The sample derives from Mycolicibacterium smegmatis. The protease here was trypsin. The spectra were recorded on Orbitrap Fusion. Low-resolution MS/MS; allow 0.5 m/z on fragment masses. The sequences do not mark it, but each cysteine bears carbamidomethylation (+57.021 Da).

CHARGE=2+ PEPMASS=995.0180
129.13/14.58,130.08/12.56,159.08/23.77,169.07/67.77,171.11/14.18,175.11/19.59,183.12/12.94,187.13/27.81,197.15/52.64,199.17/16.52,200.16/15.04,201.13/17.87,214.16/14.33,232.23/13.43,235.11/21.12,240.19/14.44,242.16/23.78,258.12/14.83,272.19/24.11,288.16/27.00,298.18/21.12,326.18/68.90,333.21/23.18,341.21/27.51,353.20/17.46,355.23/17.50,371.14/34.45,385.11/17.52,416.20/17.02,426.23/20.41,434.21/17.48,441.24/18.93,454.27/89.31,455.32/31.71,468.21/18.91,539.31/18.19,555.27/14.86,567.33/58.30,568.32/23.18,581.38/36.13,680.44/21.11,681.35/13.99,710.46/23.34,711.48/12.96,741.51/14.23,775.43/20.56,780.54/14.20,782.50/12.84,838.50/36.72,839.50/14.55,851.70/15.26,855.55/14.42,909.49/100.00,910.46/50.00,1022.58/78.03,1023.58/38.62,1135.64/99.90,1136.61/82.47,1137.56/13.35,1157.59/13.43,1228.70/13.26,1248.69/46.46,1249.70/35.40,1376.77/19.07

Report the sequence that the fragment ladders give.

With a charge of 2+, the precursor at m/z 995.0180 amounts to 1988.021 Da as a neutral molecule.

y ions read from the C-terminal end; the starting point is water plus a proton (19.018):
y1 175.11: +156.09 = R
y2 232.23: +57.12 = G
y3 333.21: +100.98 = T
y4 434.21: +101.00 = T
y5 581.38: +147.17 = F
y6 710.46: +129.08 = E
y7 838.50: +128.04 = K/Q
y8 909.49: +70.99 = A
y9 1022.58: +113.09 = L/I
y10 1135.64: +113.06 = L/I
y11 1248.69: +113.05 = L/I
y12 1376.77: +128.08 = K/Q
MH+ minus the last y ion: 612.26 = a gap (residues unknown)

With a proton (1.007) as the starting point, the b ladder from the N-terminus reads:
b ion 187.13: +186.12 = possibly W, or A + D, or E + G, or S + V
b ion 288.16: +101.03 = T
b ion 385.11: +96.95 = P
b ion 741.51: +356.40 = a gap (residues unknown)

Joining the ladders at b 385.11 and y 1376.77: 228.16 = possibly D + L/I, or E + V, or M + P, or N + N

Reading, N- to C-terminus: [186.12 Da]TP[228.16 Da](K/Q)LLLA(K/Q)EFTTGR (unresolved stretches are given as masses). I and L are not distinguished.

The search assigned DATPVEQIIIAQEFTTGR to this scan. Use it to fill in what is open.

DA weighs 186.064, for the gap of 186.12.
VE weighs 228.111, for the gap of 228.16.
Total: 1988.021 Da calculated, 1988.021 Da from the precursor.

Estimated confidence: 99%
Annotation:
159.08 a_2
169.07 b_2-H2O
175.11 y_1
187.13 b_2
214.16 y_2-H2O
232.23 y_2
288.16 b_3
333.21 y_3
385.11 b_4
416.20 y_4-H2O
434.21 y_4
581.38 y_5
710.46 y_6
711.48 y_6 iso1
741.51 b_7
838.50 y_7
839.50 y_7 iso1
851.70 y_15^2+
909.49 y_8
910.46 y_8 iso1
1022.58 y_9
1023.58 y_9 iso1
1135.64 y_10
1136.61 y_10 iso1
1248.69 y_11
1249.70 y_11 iso1
1376.77 y_12